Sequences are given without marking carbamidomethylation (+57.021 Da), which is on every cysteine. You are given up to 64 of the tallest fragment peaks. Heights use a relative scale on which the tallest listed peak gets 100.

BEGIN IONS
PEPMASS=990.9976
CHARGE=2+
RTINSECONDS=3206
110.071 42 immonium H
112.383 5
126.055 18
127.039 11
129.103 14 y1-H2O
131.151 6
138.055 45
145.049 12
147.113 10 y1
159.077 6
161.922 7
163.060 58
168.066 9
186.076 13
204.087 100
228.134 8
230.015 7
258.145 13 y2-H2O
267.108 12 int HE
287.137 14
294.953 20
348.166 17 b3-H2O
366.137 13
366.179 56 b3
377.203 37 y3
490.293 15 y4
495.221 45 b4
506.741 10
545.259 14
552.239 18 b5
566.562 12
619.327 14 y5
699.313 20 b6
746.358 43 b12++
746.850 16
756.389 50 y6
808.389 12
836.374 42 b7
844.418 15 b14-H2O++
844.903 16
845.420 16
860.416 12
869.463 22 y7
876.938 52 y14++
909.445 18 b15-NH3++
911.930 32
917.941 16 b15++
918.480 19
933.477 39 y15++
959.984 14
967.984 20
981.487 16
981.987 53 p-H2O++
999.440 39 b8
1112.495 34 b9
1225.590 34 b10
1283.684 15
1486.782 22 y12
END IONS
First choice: DLHEGFHYIIHELTQ[Deamidated]K - 99%
Modifications: deamidation on Q15
Calculated mass: 1979.9741 Da
Precursor mass error: +3.3 ppm
Bonds covered: 14 of 15
Protein: Serpin A12 (SERPINA12, Q8IW75)

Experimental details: The sample is from Homo sapiens. The proteins underwent trypsin digestion. MS2 fragmentation method: HCD.